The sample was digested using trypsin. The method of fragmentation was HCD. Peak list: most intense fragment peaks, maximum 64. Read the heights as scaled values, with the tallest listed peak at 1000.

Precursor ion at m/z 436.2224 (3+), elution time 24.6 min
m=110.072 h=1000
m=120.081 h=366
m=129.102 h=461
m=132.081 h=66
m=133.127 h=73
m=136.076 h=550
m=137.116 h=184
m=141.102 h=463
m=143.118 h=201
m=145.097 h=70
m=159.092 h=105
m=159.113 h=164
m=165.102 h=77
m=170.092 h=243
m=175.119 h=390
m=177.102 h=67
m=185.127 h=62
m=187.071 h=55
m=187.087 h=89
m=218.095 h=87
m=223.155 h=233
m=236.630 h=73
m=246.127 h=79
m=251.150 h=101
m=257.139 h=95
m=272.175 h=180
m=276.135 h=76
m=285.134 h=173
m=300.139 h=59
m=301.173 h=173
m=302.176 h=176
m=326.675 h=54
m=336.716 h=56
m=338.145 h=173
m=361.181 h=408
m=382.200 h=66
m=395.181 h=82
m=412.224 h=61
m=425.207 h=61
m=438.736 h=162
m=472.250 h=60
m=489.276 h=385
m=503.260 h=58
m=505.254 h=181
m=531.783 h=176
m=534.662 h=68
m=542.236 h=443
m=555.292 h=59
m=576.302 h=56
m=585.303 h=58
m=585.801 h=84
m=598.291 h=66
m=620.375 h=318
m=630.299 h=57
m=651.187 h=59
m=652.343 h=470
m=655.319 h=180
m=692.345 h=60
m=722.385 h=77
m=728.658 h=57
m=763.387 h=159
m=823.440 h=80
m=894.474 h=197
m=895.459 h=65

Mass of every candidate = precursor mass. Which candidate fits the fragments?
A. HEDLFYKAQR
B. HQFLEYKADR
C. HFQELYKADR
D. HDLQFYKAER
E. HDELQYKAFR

Which one? C, HFQELYKADR.

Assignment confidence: 99%
Peak annotations: 110.072 (immonium H); 136.076 (immonium Y); 652.343 (y(5)); 542.236 (b(4)); 361.181 (y(3)); 175.119 (y(1)); 489.276 (y(4)); 120.081 (immonium F); 894.474 (y(7)); 655.319 (b(5)); 285.134 (b(2)); 438.736 (y(7)-H2O++); 257.139 (a(2)); 395.181 (b(3)-H2O); 276.135 (int FQ); 236.630 (y(4)-NH3++); 472.250 (y(4)-NH3); 503.260 (y(8)-NH3++); 585.303 (y(9)++); 576.302 (y(9)-H2O++); 187.071 (int AD); 326.675 (y(5)++)